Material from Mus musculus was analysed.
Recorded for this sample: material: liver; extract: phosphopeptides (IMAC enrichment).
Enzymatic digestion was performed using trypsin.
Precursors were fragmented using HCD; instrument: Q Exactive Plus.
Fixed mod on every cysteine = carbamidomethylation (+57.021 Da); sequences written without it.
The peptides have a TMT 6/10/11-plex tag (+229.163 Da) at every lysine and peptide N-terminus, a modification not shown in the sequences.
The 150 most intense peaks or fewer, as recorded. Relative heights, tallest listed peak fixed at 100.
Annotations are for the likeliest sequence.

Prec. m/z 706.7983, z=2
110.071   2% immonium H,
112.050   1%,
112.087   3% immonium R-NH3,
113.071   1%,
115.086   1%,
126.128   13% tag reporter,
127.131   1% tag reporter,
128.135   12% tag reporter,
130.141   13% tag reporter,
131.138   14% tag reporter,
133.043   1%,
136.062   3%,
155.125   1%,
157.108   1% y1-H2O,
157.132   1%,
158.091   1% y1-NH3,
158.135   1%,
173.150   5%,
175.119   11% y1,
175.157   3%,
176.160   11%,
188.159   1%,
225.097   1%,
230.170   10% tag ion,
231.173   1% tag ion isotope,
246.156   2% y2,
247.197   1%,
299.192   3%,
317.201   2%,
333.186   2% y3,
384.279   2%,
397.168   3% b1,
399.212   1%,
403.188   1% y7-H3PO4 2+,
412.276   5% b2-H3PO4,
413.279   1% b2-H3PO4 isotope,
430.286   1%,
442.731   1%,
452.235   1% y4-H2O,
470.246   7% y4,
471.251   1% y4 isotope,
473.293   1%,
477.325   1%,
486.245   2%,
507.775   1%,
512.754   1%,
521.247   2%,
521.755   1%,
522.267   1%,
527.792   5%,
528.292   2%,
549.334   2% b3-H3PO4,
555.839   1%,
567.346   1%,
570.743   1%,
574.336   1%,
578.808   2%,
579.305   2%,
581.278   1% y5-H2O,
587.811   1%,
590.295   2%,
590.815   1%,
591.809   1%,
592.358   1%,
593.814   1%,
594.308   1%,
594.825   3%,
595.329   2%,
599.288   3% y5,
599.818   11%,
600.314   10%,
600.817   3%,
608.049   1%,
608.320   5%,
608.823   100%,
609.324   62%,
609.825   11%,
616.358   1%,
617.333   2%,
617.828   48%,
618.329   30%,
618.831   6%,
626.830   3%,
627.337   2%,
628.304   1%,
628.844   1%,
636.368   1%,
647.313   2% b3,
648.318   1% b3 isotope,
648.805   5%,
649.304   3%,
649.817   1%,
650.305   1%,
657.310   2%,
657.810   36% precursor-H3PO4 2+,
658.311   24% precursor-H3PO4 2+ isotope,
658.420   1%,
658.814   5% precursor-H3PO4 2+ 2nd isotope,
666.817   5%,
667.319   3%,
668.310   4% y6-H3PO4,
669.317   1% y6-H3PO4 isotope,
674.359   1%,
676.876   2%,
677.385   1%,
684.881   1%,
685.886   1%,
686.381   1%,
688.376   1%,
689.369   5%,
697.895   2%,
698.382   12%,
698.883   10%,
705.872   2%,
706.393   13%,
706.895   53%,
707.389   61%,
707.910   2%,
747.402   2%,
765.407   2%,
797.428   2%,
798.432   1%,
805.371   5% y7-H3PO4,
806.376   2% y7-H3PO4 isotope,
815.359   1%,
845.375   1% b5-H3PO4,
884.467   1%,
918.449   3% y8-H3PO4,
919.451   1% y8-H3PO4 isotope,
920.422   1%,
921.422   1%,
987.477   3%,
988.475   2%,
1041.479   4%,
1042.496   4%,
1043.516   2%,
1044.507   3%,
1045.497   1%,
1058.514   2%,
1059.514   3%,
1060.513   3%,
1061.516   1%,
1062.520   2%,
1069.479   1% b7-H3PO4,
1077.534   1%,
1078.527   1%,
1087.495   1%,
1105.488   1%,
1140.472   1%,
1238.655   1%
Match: S[Phospho]IHS[Phospho]EHSAR, probability 98%
Modifications: phosphorylation on S1 and phosphorylation on S4
Bonds covered: 7 of 8
Protein: Protein transport protein Sec16A (Sec16a, E9QAT4)
Organism: Mus musculus
Precursor neutral mass: 1411.582 Da